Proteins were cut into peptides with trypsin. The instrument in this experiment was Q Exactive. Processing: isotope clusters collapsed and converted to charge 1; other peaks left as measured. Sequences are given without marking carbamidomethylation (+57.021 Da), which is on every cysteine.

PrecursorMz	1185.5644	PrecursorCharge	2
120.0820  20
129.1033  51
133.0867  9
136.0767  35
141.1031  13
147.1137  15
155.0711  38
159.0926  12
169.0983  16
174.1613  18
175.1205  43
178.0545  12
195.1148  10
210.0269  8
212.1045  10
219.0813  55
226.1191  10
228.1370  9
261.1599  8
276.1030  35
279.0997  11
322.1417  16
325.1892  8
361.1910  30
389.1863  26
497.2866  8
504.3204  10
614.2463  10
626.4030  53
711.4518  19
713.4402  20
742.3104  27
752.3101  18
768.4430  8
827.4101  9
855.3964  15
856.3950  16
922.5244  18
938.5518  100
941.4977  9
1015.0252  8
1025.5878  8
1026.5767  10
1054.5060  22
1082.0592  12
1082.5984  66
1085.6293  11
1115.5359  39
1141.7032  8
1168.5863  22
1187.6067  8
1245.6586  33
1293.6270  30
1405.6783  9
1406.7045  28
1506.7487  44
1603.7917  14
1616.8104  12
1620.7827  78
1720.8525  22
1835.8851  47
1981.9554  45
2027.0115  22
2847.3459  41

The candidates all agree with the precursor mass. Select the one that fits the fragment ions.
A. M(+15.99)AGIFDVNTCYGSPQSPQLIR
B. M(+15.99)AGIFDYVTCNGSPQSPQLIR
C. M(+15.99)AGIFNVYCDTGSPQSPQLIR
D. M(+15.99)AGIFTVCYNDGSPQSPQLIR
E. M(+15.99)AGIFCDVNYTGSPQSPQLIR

Best fit: A

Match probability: 0.99
Fragment assignments: y8 (938.5518); y14 (1620.7827); y10 (1082.5984); b2 (219.0813); y5 (626.4030); y17 (1981.9554); y13 (1506.7487); y1 (175.1205); imm(Y) (136.0767); b3 (276.1030); y11 (1245.6586); a4 (361.1910); b4 (389.1863); y6 (713.4402); imm(F) (120.0820); y14-NH3 (1603.7917); int. PQ (226.1191); b3-CH4SO (212.1045); y12 (1405.6783); b4-CH4SO (325.1892); y9 (1025.5878); int. IF (261.1599)